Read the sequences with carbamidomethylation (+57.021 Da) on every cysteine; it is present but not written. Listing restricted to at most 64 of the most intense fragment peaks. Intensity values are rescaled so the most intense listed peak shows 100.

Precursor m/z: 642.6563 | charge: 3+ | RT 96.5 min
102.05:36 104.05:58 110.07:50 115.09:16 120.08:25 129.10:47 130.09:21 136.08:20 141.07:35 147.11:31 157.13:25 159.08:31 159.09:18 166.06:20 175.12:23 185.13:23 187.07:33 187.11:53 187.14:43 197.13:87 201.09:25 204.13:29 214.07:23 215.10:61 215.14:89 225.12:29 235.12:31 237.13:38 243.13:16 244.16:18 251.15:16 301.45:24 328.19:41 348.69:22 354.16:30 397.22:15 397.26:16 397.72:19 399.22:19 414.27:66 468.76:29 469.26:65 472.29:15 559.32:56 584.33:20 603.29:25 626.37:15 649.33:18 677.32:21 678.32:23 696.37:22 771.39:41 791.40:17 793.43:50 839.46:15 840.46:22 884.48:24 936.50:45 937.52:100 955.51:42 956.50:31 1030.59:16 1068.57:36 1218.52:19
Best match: ADDSGLAEHSVAQVLQSAK
Probability correct: 0.90
Modified residues: none | Chemical formula: C80H132N24O31 | Calculated monoisotopic mass: 1924.9490 Da | Bond coverage: 5 of 18 | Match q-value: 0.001 | Protein match: Coatomer subunit zeta (COPZ2, A0A8D1PV29) | Protein positions: 205-223 | Organism: Sus scrofa | Measured neutral mass: 1924.947 Da
Matched peaks: {"imm E": 102.05, "imm H": 110.07, "y1-H2O": 129.10, "y1-NH3": 130.09, "y1": 147.11, "a2": 159.08, "b2": 187.07, "y9 2+": 472.29, "y11 2+": 584.33, "y10": 1030.59}

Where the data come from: Sampled organism(s): Sus scrofa domesticus. The proteins had been digested by trypsin. Measured on Q Exactive HF (HCD).